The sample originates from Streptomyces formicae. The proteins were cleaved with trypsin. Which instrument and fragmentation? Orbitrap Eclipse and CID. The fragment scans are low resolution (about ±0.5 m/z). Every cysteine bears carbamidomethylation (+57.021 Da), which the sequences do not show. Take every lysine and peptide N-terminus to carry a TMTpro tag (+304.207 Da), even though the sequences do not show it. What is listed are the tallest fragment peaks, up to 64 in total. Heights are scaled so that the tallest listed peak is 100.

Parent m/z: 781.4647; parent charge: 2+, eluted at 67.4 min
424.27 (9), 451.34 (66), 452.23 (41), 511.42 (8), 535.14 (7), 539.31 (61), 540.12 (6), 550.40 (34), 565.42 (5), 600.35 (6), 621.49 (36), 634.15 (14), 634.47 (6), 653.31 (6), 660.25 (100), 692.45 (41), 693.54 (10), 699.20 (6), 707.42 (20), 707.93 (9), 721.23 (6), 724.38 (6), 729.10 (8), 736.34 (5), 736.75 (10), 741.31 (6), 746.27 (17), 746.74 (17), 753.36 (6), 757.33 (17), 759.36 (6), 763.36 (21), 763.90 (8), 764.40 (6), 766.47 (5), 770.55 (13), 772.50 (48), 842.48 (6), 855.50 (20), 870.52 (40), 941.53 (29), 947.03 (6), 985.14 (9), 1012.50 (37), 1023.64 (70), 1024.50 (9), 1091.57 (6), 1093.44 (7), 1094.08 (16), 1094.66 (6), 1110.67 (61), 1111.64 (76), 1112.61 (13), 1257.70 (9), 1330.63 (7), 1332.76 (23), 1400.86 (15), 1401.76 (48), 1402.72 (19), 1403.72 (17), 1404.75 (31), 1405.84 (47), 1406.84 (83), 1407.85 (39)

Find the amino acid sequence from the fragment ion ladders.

The neutral mass of the precursor (m/z 781.4647, 2+) is 1560.915 Da.

The y series is read from the C-terminus and starts from water plus a proton (19.018):
y1 451.34: +432.32 = K(+304.21)
y2 550.40: +99.06 = V
y3 621.49: +71.09 = A
y4 692.45: +70.96 = A
y5 855.50: +163.05 = Y
y7 1023.64: +168.14 = a gap that may be A + P (this step gives no order)
y8 1110.67: +87.03 = S
MH+ - last y ion: 451.25 = F with the terminal +304.21

Here is the b series, read from the N-terminus and starting from a proton (1.007):
b2 539.31: +538.30 = a gap that may be A + Y, or F + S, or H + P, or M(+15.99) + S, after taking off the terminal +304.21 (this step gives no order)
b4 707.42: +168.11 = a gap that may be A + P (this step gives no order)
b5 870.52: +163.10 = Y
b6 941.53: +71.01 = A
b7 1012.50: +70.97 = A
b8 1111.64: +99.14 = V
What remains between the final b ion and the whole peptide (MH+, less water)? 432.27 = K(+304.21)

Partial sequence: FS(168.11 Da)YAAVK.

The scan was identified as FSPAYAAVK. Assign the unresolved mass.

- PA: calculated 168.090, observed 168.11
Its calculated mass is 1560.916 Da, and the precursor gives 1560.915.

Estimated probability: 99%
Peak annotations: 424.27 -> a1, 451.34 -> y1, 511.42 -> a2, 539.31 -> b2, 540.12 -> b2 isotope, 550.40 -> y2, 621.49 -> y3, 692.45 -> y4, 693.54 -> y4 isotope, 707.42 -> b4, 772.50 -> parent-H2O 2+, 842.48 -> a5, 855.50 -> y5, 870.52 -> b5, 941.53 -> b6, 1012.50 -> b7, 1023.64 -> y7, 1024.50 -> y7 isotope, 1110.67 -> y8, 1111.64 -> b8, 1112.61 -> b8 isotope